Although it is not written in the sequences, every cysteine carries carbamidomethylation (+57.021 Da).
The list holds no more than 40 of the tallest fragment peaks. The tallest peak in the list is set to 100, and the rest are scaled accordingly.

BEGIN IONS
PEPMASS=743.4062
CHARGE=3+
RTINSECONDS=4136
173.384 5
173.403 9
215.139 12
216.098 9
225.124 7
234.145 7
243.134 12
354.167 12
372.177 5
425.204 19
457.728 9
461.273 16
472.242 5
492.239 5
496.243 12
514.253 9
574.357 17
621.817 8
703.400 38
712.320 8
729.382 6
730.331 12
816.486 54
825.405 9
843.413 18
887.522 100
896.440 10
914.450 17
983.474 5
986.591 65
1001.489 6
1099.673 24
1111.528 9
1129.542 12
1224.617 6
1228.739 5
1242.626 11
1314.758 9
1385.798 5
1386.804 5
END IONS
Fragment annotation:
| m/z | ion |
|---|---|
| 234.145 | y2 +SK |
| 461.273 | y4 +NL |
| 574.357 | y5 +I |
| 703.400 | y6 +E |
| 816.486 | y7 +L |
| 887.522 | y8 +A |
| 986.591 | y9 +V |
| 1099.673 | y10 +L |
| 1314.758 | y12 +SQ |
| 1385.798 | y13 +A |
| 243.134 | b2 +EL |
| 372.177 | b3 +E |
| 514.253 | b5 +AA |
| 730.331 | b7 +SE |
| 843.413 | b8 +L |
| 914.450 | b9 +A |
| 1001.489 | b10 +S |
| 1129.542 | b11 +Q |
| 1242.626 | b12 +L |
| 225.124 | b2-18 |
| 354.167 | b3-18 |
| 425.204 | b4-18 |
| 496.243 | b5-18 |
| 712.320 | b7-18 |
| 825.405 | b8-18 |
| 896.440 | b9-18 |
| 983.474 | b10-18 |
| 1111.528 | b11-18 |
| 1224.617 | b12-18 |
| 215.139 | a2 |
| 216.098 | internal SQ |
| 1386.804 | y13 isotope |
Candidate peptides:
* ELEAASELASQLVALEINLSK [confident, 99%]
Chemical formula: C97H166N24O35
Precursor mass error: +0.9 ppm
Share of listed intensity explained: 92%
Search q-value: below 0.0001
From protein: Large ribosomal subunit protein bL9 (rplI, A0A0D8FVP4)
Residues: 61-81
Precursor neutral mass: 2227.197 Da

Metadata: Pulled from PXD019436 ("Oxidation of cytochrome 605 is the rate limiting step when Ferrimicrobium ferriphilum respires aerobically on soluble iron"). Source organism: Ferrimicrobium acidiphilum DSM 19497. Experimental condition: run type: fraction series; strain: DSM 19497; material: cells; fraction: basic reverse phase fraction 01. Proteins were subjected to digestion with trypsin. Acquired on Orbitrap Fusion with HCD.